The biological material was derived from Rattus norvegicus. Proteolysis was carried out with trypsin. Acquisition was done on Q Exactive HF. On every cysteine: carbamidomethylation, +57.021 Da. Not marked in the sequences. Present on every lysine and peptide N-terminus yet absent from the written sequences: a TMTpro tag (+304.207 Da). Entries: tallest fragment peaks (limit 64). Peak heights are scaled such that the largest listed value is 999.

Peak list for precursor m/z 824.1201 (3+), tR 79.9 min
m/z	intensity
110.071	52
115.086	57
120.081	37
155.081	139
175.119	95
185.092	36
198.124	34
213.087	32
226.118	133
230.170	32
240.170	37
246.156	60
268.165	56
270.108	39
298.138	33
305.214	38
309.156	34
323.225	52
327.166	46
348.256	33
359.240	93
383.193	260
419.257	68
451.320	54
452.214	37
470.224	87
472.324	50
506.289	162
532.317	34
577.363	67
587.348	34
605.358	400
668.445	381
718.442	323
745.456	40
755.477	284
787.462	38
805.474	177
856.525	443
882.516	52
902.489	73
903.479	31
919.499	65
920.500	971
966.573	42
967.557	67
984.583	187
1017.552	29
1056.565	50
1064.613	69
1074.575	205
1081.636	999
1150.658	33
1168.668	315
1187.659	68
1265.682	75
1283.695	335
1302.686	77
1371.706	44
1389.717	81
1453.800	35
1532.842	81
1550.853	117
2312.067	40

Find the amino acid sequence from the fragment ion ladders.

Precursor m/z 824.1201, charge 3+, neutral mass 2469.338 Da.

Series: y; read from: C-terminus; start: water plus a proton (19.018):
y1 175.119: +156.101 = R
y2 246.156: +71.037 = A
y3 359.240: +113.084 = L/I
y4 472.324: +113.084 = L/I
y6 668.445: +196.121 = a gap that could be P + V
y7 755.477: +87.032 = S
y8 856.525: +101.048 = T
y9 984.583: +128.058 = Q
y10 1081.636: +97.053 = P
y11 1168.668: +87.032 = S
y12 1283.695: +115.027 = D
y14 1453.800: +170.105 = a gap that could be A + V, or G + L/I
y15 1550.853: +97.053 = P
Remaining mass between the last y ion and MH+: 919.49 = residues not identified by this step

From a start of one proton (1.007), the b ions read from the N-terminal end:
b1 419.257: +418.250 = N with the terminal +304.21
b2 506.289: +87.032 = S
b3 605.358: +99.069 = V
b4 718.442: +113.084 = L/I
b5 805.474: +87.032 = S
b6 920.500: +115.026 = D
b7 1017.552: +97.052 = P
b8 1074.575: +57.023 = G
b9 1187.659: +113.084 = L/I
b10 1302.686: +115.027 = D
b11 1389.717: +87.031 = S

Reading, N- to C-terminus: NSVLSDPGLDSPQTS[gap 196.121]LLAR (unresolved stretches are given as masses). Each L may be isoleucine.

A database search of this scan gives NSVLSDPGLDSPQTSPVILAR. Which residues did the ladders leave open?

196.121: PV, 196.121 by calculation
The whole peptide comes to 2469.340 Da, against 2469.338 measured.

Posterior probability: 99%
Peak identities:
y1 175.119
y2 246.156
y3 359.240
y4 472.324
y6 668.445
y7 755.477
y8 856.525
y9 984.583
y10 1081.636
y11 1168.668
y12 1283.695
y14 1453.800
y15 1550.853
b1 419.257
b2 506.289
b3 605.358
b4 718.442
b5 805.474
b6 920.500
b7 1017.552
b8 1074.575
b9 1187.659
b10 1302.686
b11 1389.717
y9-H2O 966.573
y9-NH3 967.557
y10-NH3 1064.613
y10-H2O^2 532.317
y11-H2O 1150.658
y12-H2O 1265.682
y15-H2O 1532.842
b3-H2O 587.348
b5-H2O 787.462
b6-H2O 902.489
b6-NH3 903.479
b8-H2O 1056.565
b11-H2O 1371.706
a3 577.363
int(PG) 155.081
int(SP) 185.092
int(PQ-CO) 198.124
int(DP) 213.087
int(PQ) 226.118
int(PGL) 268.165
int(DPG) 270.108
int(PQT-H2O) 309.156
int(PQT) 327.166
int(DPGL) 383.193
int(PGLDS) 470.224
tag ion 305.214